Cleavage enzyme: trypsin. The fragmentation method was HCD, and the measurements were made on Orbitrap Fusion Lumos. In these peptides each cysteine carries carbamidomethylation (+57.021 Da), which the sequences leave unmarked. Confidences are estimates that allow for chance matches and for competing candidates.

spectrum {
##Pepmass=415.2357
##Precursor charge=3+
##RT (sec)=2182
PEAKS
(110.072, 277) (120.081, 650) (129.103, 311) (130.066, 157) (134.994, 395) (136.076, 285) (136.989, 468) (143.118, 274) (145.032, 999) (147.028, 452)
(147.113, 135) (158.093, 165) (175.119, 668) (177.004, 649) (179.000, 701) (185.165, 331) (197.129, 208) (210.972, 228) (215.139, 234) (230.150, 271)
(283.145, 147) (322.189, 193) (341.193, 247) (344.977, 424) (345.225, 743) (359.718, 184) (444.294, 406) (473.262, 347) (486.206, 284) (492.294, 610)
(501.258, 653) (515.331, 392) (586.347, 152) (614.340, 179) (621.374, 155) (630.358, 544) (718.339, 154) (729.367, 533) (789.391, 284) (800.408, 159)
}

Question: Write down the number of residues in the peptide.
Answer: Length: 11 residues.

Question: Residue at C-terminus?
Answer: Arginine, written R.

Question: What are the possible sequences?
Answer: RTGWLDAVAVR
Probability: 99%
Next best: nothing close

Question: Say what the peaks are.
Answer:
  345.225 y_3
  175.119 y_1
  501.258 b_4
  630.358 y_6
  729.367 b_6
  444.294 y_4
  515.331 y_5
  473.262 a_4
  614.340 b_5
  158.093 b_3²⁺
  800.408 b_7
  586.347 a_5